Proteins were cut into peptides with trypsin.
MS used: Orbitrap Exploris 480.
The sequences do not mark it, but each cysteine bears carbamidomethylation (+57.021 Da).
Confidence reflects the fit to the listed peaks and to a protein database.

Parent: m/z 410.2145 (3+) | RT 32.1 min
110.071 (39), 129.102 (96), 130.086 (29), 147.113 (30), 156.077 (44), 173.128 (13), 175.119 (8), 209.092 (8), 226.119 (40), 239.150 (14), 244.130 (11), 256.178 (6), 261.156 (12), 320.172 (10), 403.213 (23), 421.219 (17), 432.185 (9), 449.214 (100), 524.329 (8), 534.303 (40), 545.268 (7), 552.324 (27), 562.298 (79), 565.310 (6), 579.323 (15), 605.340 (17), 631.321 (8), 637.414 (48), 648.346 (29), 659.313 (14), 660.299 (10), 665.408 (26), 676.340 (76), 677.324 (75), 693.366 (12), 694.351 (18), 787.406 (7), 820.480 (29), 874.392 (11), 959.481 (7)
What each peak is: [(175.119, "y1"), (110.071, "immonium H")]
Peptide call: HIADSSDSLKR
ID confidence: very low
Other candidates: MDHLKDNLNK isolated at M+1 - very low